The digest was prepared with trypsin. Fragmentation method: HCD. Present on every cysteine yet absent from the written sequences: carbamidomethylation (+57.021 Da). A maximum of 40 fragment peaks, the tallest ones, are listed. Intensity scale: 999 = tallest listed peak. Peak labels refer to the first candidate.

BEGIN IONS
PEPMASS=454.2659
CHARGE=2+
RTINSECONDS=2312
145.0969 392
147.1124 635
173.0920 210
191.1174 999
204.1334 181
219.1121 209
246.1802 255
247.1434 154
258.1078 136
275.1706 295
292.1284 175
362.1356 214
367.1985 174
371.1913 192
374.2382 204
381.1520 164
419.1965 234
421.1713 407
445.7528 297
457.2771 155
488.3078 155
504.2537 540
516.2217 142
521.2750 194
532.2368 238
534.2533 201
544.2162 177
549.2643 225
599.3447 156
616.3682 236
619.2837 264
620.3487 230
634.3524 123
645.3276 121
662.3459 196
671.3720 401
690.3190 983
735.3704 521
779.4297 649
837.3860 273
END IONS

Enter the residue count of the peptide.
Residues: 7.

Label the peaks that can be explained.
y(1) at 147.1124, y(2) at 246.1802, y(4) at 488.3078, y(5) at 616.3682, y(6) at 779.4297, b(4) at 549.2643, b(5) at 662.3459, y(5)-17 at 599.3447, b(4)-17 at 532.2368, b(5)-17 at 645.3276, a(5) at 634.3524, precursor-17(2+) at 445.7528, internal-QEI at 371.1913, internal-YQE at 421.1713, internal-YQEI at 534.2533

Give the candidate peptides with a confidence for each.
{"KYQEIVK": "confident, 99%"}
Likely co-fragmented peptide: ATDVM[Oxidation]VAGK (2+), giving b(2) at 173.0920, y(2) at 204.1334, y(3) at 275.1706, y(4) at 374.2382, y(5) at 521.2750, y(7) at 735.3704